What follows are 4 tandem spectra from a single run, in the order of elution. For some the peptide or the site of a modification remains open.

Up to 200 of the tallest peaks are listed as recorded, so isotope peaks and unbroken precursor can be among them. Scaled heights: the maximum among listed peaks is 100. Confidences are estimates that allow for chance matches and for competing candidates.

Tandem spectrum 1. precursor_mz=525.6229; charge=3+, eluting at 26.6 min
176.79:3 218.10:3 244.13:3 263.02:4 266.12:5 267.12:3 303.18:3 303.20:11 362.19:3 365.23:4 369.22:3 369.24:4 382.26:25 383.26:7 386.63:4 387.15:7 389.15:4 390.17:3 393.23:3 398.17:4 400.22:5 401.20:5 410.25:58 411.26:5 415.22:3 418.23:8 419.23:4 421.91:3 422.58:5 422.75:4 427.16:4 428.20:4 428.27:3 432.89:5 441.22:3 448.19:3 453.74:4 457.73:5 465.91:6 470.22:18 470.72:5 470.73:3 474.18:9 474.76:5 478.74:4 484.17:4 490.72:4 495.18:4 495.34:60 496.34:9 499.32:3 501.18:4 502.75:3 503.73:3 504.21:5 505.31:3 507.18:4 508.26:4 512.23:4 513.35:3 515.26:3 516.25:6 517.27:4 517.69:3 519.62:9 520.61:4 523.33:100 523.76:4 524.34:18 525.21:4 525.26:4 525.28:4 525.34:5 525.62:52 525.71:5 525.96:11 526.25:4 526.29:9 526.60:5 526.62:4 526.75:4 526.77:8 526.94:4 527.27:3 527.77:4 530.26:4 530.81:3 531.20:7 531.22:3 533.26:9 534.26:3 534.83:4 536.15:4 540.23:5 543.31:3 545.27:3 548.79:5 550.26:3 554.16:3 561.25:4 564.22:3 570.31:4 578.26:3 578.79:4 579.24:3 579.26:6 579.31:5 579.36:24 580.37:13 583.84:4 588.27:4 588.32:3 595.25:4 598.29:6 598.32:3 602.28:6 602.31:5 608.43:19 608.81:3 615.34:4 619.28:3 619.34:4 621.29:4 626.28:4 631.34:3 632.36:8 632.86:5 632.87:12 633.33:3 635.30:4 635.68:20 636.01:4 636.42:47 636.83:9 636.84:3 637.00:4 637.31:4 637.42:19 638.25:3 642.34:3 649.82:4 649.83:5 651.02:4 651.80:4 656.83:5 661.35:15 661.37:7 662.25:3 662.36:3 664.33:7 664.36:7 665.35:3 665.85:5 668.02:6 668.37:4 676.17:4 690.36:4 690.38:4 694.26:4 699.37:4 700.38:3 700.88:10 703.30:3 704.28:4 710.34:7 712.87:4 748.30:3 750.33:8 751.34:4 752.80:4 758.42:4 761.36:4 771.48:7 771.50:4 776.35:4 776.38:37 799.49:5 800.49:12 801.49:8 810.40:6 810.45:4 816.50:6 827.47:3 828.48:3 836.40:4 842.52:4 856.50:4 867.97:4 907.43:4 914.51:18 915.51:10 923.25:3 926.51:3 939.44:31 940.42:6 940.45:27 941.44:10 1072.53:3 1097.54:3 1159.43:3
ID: RGPVIIYDKDN[Deamidated]GVK, probability 99%
Error: +0.3 ppm | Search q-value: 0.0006 | Neutral mass: 1573.847 Da
Fragment annotation: 303.20 [y3], 418.23 [y4], 533.26 [y5], 661.35 [y6], 776.38 [y7], 939.44 [y8], 470.22 [y8^2+], 410.25 [b4], 523.33 [b5], 636.42 [b6], 799.49 [b7], 914.51 [b8], 579.31 [b10^2+], 636.83 [b11^2+], 665.35 [b12^2+], 400.22 [y4-18], 401.20 [y4-17], 700.88 [y13-18^2+], 570.31 [b10-18^2+], 656.83 [b12-17^2+], 382.26 [a4], 495.34 [a5], 608.43 [a6], 519.62 [precursor-18^3+], 525.62 [precursor^3+], 244.13 [internal DK], 387.15 [internal DN[Deamidated]GV], 474.18 [internal DKDN[Deamidated]], 383.26 [a4 iso1], 411.26 [b4 iso1], 419.23 [y4 iso1], 470.72 [y8^2+ iso1], 496.34 [a5 iso1], 524.34 [b5 iso1], 525.96 [precursor^3+ iso1], 526.29 [precursor^3+ iso2], 526.62 [precursor^3+ iso3], 534.26 [y5 iso1], 662.36 [y6 iso1], 665.85 [b12^2+ iso1], 915.51 [b8 iso1], 940.45 [y8 iso1], 941.44 [y8 iso2]

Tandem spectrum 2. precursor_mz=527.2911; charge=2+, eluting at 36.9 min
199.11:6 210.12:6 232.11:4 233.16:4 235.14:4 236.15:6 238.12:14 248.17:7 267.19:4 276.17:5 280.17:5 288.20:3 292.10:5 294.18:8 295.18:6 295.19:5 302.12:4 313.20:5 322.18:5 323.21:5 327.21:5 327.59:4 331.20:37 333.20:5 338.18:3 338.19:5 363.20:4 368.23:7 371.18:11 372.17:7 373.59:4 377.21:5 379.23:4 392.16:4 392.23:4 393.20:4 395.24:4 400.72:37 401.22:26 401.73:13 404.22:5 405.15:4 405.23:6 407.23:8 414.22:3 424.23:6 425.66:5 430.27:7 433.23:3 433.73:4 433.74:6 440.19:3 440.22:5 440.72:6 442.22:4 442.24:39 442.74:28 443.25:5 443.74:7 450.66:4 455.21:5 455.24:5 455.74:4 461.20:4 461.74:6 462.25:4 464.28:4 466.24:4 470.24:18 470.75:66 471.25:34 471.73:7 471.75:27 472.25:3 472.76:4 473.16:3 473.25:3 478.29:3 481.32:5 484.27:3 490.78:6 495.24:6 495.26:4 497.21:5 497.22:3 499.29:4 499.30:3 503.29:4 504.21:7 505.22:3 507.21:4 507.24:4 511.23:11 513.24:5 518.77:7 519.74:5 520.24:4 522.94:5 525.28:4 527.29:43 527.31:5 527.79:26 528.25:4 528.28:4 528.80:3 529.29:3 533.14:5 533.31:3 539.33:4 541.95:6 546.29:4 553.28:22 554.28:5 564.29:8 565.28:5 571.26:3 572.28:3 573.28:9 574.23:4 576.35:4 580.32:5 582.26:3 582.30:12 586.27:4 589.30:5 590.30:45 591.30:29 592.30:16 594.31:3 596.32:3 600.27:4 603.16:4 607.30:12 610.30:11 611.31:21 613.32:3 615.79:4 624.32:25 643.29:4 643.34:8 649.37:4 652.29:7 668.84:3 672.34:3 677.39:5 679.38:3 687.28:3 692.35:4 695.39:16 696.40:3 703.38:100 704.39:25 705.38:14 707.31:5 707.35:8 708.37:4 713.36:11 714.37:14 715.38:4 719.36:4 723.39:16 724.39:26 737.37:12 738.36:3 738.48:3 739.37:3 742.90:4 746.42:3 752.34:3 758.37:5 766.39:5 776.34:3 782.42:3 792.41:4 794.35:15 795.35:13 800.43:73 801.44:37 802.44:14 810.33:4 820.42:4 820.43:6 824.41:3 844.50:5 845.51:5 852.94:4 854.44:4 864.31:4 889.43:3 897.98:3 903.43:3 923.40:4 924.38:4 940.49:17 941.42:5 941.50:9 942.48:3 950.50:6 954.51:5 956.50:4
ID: LGT[Dehydrated]PIC[Carbamidomethyl]VPSK, probability 90%
Error: -1.1 ppm | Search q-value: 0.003 | Neutral mass: 1052.568 Da
Fragment annotation: 331.20 [y3], 430.27 [y4], 590.30 [y5], 703.38 [y6], 800.43 [y7], 400.72 [y7^2+], 442.24 [y8^2+], 940.49 [y9], 470.75 [y9^2+], 464.28 [b5], 624.32 [b6], 723.39 [b7], 820.43 [b8], 572.28 [y5-18], 573.28 [y5-17], 782.42 [y7-18], 433.23 [y8-18^2+], 433.73 [y8-17^2+], 461.74 [y9-18^2+], 705.38 [b7-18], 596.32 [a6], 695.39 [a7], 518.77 [precursor-17^2+], 527.29 [precursor^2+], 238.12 [internal GT[Dehydrated]P], 276.17 [internal T[Dehydrated]PI-18], 294.18 [internal T[Dehydrated]PI], 371.18 [internal PIC[Carbamidomethyl]], 470.24 [internal PIC[Carbamidomethyl]V], 401.22 [y7^2+ iso1], 401.73 [y7^2+ iso2], 442.74 [y8^2+ iso1], 443.25 [y8^2+ iso2], 471.25 [y9^2+ iso1], 471.75 [y9^2+ iso2], 472.25 [y9^2+ iso3], 527.79 [precursor^2+ iso1], 591.30 [y5 iso1], 704.39 [y6 iso1], 801.44 [y7 iso1], 802.44 [y7 iso2], 941.50 [y9 iso1]

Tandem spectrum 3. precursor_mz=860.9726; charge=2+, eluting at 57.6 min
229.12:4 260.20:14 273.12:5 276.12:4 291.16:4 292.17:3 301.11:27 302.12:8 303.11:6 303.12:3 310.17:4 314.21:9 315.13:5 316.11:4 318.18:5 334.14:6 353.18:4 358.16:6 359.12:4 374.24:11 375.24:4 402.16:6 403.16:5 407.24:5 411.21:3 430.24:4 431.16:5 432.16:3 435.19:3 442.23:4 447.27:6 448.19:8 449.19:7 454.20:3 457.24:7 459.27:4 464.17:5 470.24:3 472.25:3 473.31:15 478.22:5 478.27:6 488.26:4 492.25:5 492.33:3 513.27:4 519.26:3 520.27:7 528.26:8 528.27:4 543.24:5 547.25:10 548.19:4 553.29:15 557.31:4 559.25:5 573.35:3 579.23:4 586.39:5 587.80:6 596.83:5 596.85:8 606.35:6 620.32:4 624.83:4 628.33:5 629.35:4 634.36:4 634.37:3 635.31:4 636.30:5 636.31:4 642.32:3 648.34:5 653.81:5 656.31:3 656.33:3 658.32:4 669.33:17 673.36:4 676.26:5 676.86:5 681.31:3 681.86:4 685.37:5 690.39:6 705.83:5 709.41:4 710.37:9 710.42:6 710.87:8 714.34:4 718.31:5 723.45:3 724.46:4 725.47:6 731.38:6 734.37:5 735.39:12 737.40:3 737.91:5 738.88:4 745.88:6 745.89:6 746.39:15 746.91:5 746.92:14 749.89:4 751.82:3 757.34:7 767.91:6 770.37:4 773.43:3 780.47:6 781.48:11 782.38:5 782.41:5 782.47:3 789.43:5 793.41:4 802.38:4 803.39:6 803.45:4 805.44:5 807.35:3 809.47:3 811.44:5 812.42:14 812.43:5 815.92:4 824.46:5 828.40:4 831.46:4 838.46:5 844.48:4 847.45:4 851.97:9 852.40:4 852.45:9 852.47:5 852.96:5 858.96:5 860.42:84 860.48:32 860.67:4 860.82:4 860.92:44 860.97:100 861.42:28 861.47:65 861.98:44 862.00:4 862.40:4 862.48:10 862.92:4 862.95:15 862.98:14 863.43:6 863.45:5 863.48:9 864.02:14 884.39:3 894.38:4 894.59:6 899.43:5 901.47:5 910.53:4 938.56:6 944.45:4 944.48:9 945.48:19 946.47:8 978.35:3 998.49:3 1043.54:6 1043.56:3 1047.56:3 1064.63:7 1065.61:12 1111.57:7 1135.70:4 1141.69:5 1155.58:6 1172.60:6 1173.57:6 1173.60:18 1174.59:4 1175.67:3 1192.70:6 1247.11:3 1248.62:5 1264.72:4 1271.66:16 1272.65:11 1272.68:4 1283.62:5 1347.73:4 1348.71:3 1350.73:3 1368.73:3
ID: VEIDAQGN[Deamidated]LGHIVNIK, probability 65% / VEIDAQ[Deamidated]GNLGHIVNIK, probability 25%
Positional isomers that this scan does not fully resolve.
Neutral mass: 1719.931 Da
Fragment annotation (best match): 260.20 [y2], 374.24 [y3], 473.31 [y4], 586.39 [y5], 723.45 [y6], 780.47 [y7], 1065.61 [y10], 1264.72 [y12], 746.91 [y14^2+], 811.44 [y15^2+], 229.12 [b2], 457.24 [b4], 528.26 [b5], 656.33 [b6], 998.49 [b10], 1248.62 [b12], 731.38 [b14^2+], 681.86 [y13-17^2+], 737.91 [y14-18^2+], 314.21 [a3], 851.97 [precursor-18^2+], 852.45 [precursor-17^2+], 375.24 [y3 iso1], 852.47 [precursor-18^2+ iso1]

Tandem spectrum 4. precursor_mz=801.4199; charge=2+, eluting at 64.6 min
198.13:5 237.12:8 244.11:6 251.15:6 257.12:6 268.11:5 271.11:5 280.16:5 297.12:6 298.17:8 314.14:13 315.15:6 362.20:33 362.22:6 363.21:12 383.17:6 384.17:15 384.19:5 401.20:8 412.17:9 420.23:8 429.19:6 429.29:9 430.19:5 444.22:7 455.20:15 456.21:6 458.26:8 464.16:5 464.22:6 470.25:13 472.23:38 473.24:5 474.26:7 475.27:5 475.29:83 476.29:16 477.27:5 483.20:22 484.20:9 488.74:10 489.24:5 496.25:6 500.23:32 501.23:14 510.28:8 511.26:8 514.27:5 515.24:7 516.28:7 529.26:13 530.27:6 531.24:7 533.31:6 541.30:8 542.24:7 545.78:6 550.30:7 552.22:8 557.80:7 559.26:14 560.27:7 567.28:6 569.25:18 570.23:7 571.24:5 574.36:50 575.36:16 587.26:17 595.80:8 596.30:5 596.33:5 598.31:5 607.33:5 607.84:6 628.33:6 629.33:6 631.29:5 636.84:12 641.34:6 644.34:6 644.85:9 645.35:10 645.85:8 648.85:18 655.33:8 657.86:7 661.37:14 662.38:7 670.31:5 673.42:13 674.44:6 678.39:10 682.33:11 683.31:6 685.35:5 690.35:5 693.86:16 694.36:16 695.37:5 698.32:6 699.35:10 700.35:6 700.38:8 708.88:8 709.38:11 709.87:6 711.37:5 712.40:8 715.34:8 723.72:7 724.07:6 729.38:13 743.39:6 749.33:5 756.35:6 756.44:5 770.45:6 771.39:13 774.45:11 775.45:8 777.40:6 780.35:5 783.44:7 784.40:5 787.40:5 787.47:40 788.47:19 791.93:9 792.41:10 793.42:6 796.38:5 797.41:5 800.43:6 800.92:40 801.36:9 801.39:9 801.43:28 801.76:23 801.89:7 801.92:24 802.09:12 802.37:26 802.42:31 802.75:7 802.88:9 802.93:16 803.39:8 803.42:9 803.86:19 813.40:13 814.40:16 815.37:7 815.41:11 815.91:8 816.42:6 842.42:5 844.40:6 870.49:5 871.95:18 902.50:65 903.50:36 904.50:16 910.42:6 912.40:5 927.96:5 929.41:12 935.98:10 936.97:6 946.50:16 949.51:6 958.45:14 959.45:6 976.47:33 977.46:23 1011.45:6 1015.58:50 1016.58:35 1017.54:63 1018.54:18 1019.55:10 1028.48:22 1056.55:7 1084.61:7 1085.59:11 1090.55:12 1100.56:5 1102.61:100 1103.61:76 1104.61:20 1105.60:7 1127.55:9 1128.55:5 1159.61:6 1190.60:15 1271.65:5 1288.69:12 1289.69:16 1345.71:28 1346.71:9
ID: ANAGWSLDNVVLTNK, probability 75%
Neutral mass: 1600.825 Da
Fragment annotation: 362.20 [y3], 475.29 [y4], 574.36 [y5], 673.42 [y6], 787.47 [y7], 902.50 [y8], 1015.58 [y9], 1102.61 [y10], 1288.69 [y11], 644.85 [y11^2+], 1345.71 [y12], 708.88 [y13^2+], 257.12 [b3], 314.14 [b4], 500.23 [b5], 587.26 [b6], 700.35 [b7], 815.37 [b8], 929.41 [b9], 1028.48 [b10], 1127.55 [b11], 458.26 [y4-17], 770.45 [y7-17], 1084.61 [y10-18], 1085.59 [y10-17], 1271.65 [y11-17], 700.38 [y13-17^2+], 297.12 [b4-17], 483.20 [b5-17], 569.25 [b6-18], 570.23 [b6-17], 682.33 [b7-18], 683.31 [b7-17], 1011.45 [b10-17], 472.23 [a5], 559.26 [a6], 792.41 [precursor-18^2+], 244.11 [internal GW], 315.15 [internal AGW], 429.19 [internal NAGW], 430.19 [internal SLDN], 363.21 [y3 iso1], 473.24 [a5 iso1], 476.29 [y4 iso1], 484.20 [b5-17 iso1], 501.23 [b5 iso1], 560.27 [a6 iso1], 571.24 [b6-17 iso1], 575.36 [y5 iso1], 645.35 [y11^2+ iso1], 645.85 [y11^2+ iso2], 709.38 [y13^2+ iso1], 788.47 [y7 iso1], 903.50 [y8 iso1], 904.50 [y8 iso2], 1016.58 [y9 iso1], 1103.61 [y10 iso1], 1104.61 [y10 iso2], 1128.55 [b11 iso1], 1289.69 [y11 iso1], 1346.71 [y12 iso1]

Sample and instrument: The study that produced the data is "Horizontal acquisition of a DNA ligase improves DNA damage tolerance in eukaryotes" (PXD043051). The origin of the sample is Adineta vaga. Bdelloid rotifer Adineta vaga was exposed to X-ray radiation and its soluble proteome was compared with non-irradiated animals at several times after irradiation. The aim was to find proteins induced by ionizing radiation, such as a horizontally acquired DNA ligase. The sample: material: whole animal soluble protein extract. Cleaved with trypsin. The peptides were measured on timsTOF Pro.